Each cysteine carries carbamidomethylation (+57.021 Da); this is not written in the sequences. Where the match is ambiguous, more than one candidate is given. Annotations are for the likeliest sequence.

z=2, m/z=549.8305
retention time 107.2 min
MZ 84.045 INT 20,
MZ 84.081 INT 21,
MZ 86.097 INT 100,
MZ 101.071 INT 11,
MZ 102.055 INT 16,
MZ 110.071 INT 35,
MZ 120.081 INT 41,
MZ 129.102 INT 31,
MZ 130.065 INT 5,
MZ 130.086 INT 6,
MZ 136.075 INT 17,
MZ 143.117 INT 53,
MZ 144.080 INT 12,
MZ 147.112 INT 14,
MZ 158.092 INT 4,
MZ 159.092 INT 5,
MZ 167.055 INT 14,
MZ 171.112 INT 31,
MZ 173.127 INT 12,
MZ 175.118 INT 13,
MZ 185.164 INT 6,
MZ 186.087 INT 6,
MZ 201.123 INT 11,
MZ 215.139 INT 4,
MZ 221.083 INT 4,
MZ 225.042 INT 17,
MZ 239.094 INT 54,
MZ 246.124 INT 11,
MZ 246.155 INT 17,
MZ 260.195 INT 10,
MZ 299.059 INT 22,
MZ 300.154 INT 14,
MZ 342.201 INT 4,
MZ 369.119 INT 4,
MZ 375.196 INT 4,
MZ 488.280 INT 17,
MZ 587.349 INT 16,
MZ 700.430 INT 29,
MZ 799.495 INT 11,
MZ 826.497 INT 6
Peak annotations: {"y1": 175.118, "y2": 246.155, "y3": 375.196, "y4": 488.280, "y5": 587.349, "y6": 700.430, "y7": 799.495, "b2": 171.112, "b3": 300.154, "y1-NH3": 158.092, "y6-NH3²⁺": 342.201, "a2": 143.117, "E-H2O immonium": 84.045, "L/I immonium": 86.097, "E immonium": 102.055}
Possible peptides: {"GIEVLVLEAR": 0.99}
Calculated monoisotopic mass: 1097.6445 Da | Precursor error: +1.8 ppm | Bond coverage: 8 of 9 | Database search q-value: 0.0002 | Protein: Amine oxidase (MEDL_63363, A0A8S3VA73) | Taxon: Mytilus edulis

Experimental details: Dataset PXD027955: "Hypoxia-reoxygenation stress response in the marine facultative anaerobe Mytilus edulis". Biological source: Mytilus edulis. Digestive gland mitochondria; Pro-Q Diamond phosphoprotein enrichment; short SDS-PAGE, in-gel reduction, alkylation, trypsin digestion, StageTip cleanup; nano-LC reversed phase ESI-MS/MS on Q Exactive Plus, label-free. Sample details: material: digestive gland mitochondria; extract: phosphoprotein enrichment; treatment: normoxic control. The protease used was trypsin.